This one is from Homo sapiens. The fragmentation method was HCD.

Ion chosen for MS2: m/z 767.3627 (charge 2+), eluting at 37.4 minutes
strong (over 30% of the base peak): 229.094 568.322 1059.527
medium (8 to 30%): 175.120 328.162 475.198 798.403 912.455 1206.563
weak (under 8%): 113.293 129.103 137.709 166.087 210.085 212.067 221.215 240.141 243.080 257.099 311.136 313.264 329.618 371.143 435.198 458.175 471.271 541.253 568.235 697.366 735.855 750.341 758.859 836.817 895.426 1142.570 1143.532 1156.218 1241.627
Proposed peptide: NNVM[+15.9949]FNTEPPAGAR
Probability correct: 0.99
Mods: oxidation on M4
Molecular formula: C64H100N20O22S
Mass error: +4.3 ppm
Backbone bonds with an ion: 8 of 13
Source protein: E3 ubiquitin-protein ligase RNF31 (RNF31, Q96EP0)
Fragment matches:
175.120	y1
212.067	b2-NH3
229.094	b2
311.136	b3-NH3
328.162	b3
458.175	b4-NH3
471.271	y5
475.198	b4
568.322	y6
697.366	y7
895.426	y9-NH3
912.455	y9
1059.527	y10
1142.570	y11-CH4SO
1206.563	y11
1241.627	y12-CH4SO